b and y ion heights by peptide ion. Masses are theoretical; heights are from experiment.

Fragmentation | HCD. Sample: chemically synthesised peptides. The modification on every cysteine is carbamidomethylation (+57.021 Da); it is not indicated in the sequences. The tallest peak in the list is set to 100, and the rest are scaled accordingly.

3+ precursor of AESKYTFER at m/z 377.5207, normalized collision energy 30
  843.4359 [4] "y(6)"
  715.3409 [100] "y(5)"
  579.2773 [1] "b(5)"
  552.2776 [58] "y(4)"
  465.7376 [7] "y(7)++"
  451.2299 [30] "y(3)"
  422.2216 [9] "y(6)++"
  304.1616 [14] "y(2)"
  226.1186 [3] "y(3)++"
  201.0870 [11] "b(2)"
  175.1190 [26] "y(1)"

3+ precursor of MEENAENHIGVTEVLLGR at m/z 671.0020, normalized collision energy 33
  1307.7430 [4] "y(12)"
  1193.7001 [9] "y(11)"
  1056.6411 [32] "y(10)"
  955.3574 [2] "b(8)"
  943.5571 [100] "y(9)"
  940.4791 [19] "y(17)++"
  886.5356 [9] "y(8)"
  875.9578 [31] "y(16)++"
  811.4365 [16] "y(15)++"
  787.4672 [32] "y(7)"
  754.4150 [12] "y(14)++"
  718.8964 [2] "y(13)++"
  686.4196 [10] "y(6)"
  654.3751 [7] "y(12)++"
  597.3537 [10] "y(11)++"
  575.2130 [1] "b(5)"
  557.3770 [19] "y(5)"
  478.1823 [2] "b(8)++"
  458.3085 [19] "y(4)"
  390.1329 [6] "b(3)"
  345.2245 [12] "y(3)"
  261.0904 [37] "b(2)"
  232.1404 [11] "y(2)"
  175.1190 [11] "y(1)"

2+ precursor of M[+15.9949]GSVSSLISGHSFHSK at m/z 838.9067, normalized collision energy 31
  1529.7706 [4] "y(15)"
  1472.7493 [5] "y(14)"
  1443.6686 [3] "b(14)"
  1385.7172 [23] "y(13)"
  1306.6096 [4] "b(13)"
  1286.6488 [88] "y(12)"
  1199.6167 [46] "y(11)"
  1159.5413 [5] "b(12)"
  1112.5847 [31] "y(10)"
  1072.5092 [5] "b(11)"
  999.5007 [68] "y(9)"
  886.4166 [100] "y(8)"
  799.3846 [36] "y(7)"
  791.3968 [4] "b(8)"
  765.8539 [9] "b(15)++"
  765.3890 [6] "y(15)++"
  742.3631 [18] "y(6)"
  736.8782 [6] "y(14)++"
  722.3379 [8] "b(14)++"
  693.3622 [7] "y(13)++"
  678.3127 [7] "b(7)"
  643.8280 [11] "y(12)++"
  605.3042 [27] "y(5)"
  600.3120 [5] "y(11)++"
  565.2286 [3] "b(6)"
  518.2722 [14] "y(4)"
  500.2540 [2] "y(9)++"
  478.1966 [9] "b(5)"
  391.1646 [11] "b(4)"
  371.2037 [24] "y(3)"
  292.0962 [37] "b(3)"
  234.1448 [19] "y(2)"
  205.0641 [71] "b(2)"
  147.1128 [3] "y(1)"

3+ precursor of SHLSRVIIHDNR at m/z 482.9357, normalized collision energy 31
  906.5519 [9] "b(8)"
  866.4843 [2] "y(7)"
  793.4679 [5] "b(7)"
  767.4158 [3] "y(6)"
  680.3839 [6] "b(6)"
  654.3318 [12] "y(5)"
  611.8544 [100] "y(10)++"
  581.3154 [1] "b(5)"
  579.8226 [13] "b(10)++"
  555.3123 [28] "y(9)++"
  541.2477 [18] "y(4)"
  522.3091 [2] "b(9)++"
  511.7963 [1] "y(8)++"
  453.7796 [5] "b(8)++"
  404.1888 [8] "y(3)"
  397.2376 [11] "b(7)++"
  340.6956 [10] "b(6)++"
  338.1823 [6] "b(3)"
  327.6695 [3] "y(5)++"
  291.1613 [7] "b(5)++"
  289.1619 [49] "y(2)"
  271.1275 [9] "y(4)++"
  225.0982 [44] "b(2)"
  175.1190 [8] "y(1)"

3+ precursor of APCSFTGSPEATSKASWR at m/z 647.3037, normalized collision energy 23
  886.4070 [80] "y(16)++"
  806.3917 [100] "y(15)++"
  762.8757 [40] "y(14)++"
  689.3415 [80] "y(13)++"
  638.8177 [60] "y(12)++"
  566.7909 [20] "y(10)++"
  329.1278 [20] "b(3)"

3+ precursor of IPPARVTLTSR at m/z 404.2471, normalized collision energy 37
  676.3988 [11] "y(6)"
  577.3304 [9] "y(5)"
  549.3250 [15] "y(10)++"
  500.7986 [100] "y(9)++"
  476.2827 [4] "y(4)"
  452.2722 [7] "y(8)++"
  416.7536 [3] "y(7)++"
  363.1987 [4] "y(3)"
  262.1510 [3] "y(2)"
  211.1441 [3] "b(2)"
  175.1190 [14] "y(1)"

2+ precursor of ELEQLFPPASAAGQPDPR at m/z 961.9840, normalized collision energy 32
  1423.7328 [3] "y(14)"
  1311.6580 [10] "b(13)"
  1310.6488 [14] "y(13)"
  1163.5803 [77] "y(12)"
  1066.5276 [8] "y(11)"
  969.4749 [2] "y(10)"
  898.4377 [4] "y(9)"
  811.4057 [1] "y(8)"
  760.3876 [2] "b(6)"
  740.3686 [2] "y(7)"
  669.3315 [2] "y(6)"
  613.3192 [9] "b(5)"
  582.2938 [6] "y(12)++"
  500.2351 [9] "b(4)"
  372.1765 [6] "b(3)"
  272.1717 [100] "y(2)"
  243.1339 [8] "b(2)"
  175.1190 [5] "y(1)"

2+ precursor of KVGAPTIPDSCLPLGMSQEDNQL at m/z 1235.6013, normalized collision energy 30
  1449.7770 [8] "b(14)"
  1344.6464 [2] "y(12)"
  1336.6930 [1] "b(13)"
  1239.6401 [38] "b(12)"
  1231.5624 [33] "y(11)"
  1170.0540 [4] "b(22)++"
  1134.5095 [2] "y(10)"
  1126.5562 [7] "b(11)"
  1021.4255 [8] "y(9)"
  991.4897 [1] "b(19)++"
  966.5255 [3] "b(10)"
  964.4041 [1] "y(8)"
  879.4935 [12] "b(9)"
  833.3635 [6] "y(7)"
  764.4665 [2] "b(8)"
  753.9029 [1] "b(15)++"
  746.3315 [3] "y(6)"
  667.4138 [100] "b(7)"
  618.2729 [2] "y(5)"
  554.3297 [8] "b(6)"
  489.2303 [3] "y(4)"
  453.2820 [1] "b(5)"
  374.2034 [5] "y(3)"
  356.2292 [16] "b(4)"
  285.1921 [2] "b(3)"
  260.1605 [6] "y(2)"
  228.1707 [2] "b(2)"

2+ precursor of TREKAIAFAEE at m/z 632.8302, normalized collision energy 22
  1117.6000 [3] "b(10)"
  988.5574 [18] "b(9)"
  917.5203 [18] "b(8)"
  770.4519 [21] "b(7)"
  750.3668 [2] "y(7)"
  699.4148 [24] "b(6)"
  679.3297 [3] "y(6)"
  586.3307 [7] "b(5)"
  566.2457 [12] "y(5)"
  559.3036 [100] "b(10)++"
  515.2936 [6] "b(4)"
  495.2086 [12] "y(4)"
  494.7823 [33] "b(9)++"
  459.2638 [19] "b(8)++"
  387.1987 [2] "b(3)"
  385.7296 [3] "b(7)++"
  348.1401 [17] "y(3)"
  277.1030 [15] "y(2)"
  258.1561 [2] "b(2)"
  148.0604 [7] "y(1)"

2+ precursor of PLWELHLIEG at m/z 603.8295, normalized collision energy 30
  1109.5990 [15] "y(9)"
  1002.5771 [10] "b(8)"
  996.5149 [45] "y(8)"
  889.4930 [34] "b(7)"
  810.4356 [7] "y(7)"
  776.4090 [48] "b(6)"
  681.3930 [9] "y(6)"
  639.3501 [14] "b(5)"
  568.3090 [13] "y(5)"
  526.2660 [17] "b(4)"
  501.7922 [16] "b(8)++"
  445.2502 [86] "b(7)++"
  431.2500 [13] "y(4)"
  397.2234 [7] "b(3)"
  388.7081 [100] "b(6)++"
  318.1660 [9] "y(3)"
  211.1441 [56] "b(2)"
  205.0819 [14] "y(2)"

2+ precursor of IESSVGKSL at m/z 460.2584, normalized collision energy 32
  806.4254 [41] "y(8)"
  788.4149 [22] "b(8)"
  677.3828 [100] "y(7)"
  590.3508 [25] "y(6)"
  503.3188 [25] "y(5)"
  404.2504 [70] "y(4)"
  347.2289 [24] "y(3)"
  243.1339 [99] "b(2)"
  219.1339 [19] "y(2)"
  132.1019 [13] "y(1)"

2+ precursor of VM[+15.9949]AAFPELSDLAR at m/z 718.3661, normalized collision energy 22
  1189.6212 [27] "y(11)"
  1118.5841 [11] "y(10)"
  1047.5470 [30] "y(9)"
  900.4785 [100] "y(8)"
  875.4332 [2] "b(8)"
  803.4258 [2] "y(7)"
  762.3491 [1] "b(7)"
  674.3832 [3] "y(6)"
  668.8319 [7] "y(12)++"
  633.3065 [1] "b(6)"
  595.3142 [1] "y(11)++"
  561.2991 [4] "y(5)"
  536.2537 [54] "b(5)"
  524.2771 [2] "y(9)++"
  474.2671 [2] "y(4)"
  450.7429 [2] "y(8)++"
  389.1853 [38] "b(4)"
  359.2401 [2] "y(3)"
  318.1482 [23] "b(3)"
  247.1111 [30] "b(2)"
  246.1561 [1] "y(2)"
  175.1190 [2] "y(1)"

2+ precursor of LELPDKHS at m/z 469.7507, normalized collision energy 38
  825.4101 [4] "y(7)"
  696.3675 [19] "y(6)"
  583.2834 [68] "y(5)"
  486.2307 [8] "y(4)"
  371.2037 [25] "y(3)"
  348.6874 [5] "y(6)++"
  292.1454 [23] "y(5)++"
  243.1339 [100] "b(2)"
  243.1088 [74] "y(2)"
  106.0499 [2] "y(1)"

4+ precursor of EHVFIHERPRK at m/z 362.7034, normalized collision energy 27
  626.3297 [1] "b(5)"
  591.3488 [6] "y(9)++"
  556.3678 [1] "y(4)"
  541.8145 [51] "y(8)++"
  513.2456 [7] "b(4)"
  468.2803 [40] "y(7)++"
  440.2545 [14] "y(10)+++"
  434.5669 [25] "b(10)+++"
  411.7383 [100] "y(6)++"
  400.2667 [4] "y(3)"
  394.5682 [13] "y(9)+++"
  366.1772 [13] "b(3)"
  361.5454 [19] "y(8)+++"
  343.2088 [33] "y(5)++"
  312.5226 [2] "y(7)+++"
  278.6875 [3] "y(4)++"
  274.8279 [17] "y(6)+++"
  267.1088 [14] "b(2)"
  147.1128 [1] "y(1)"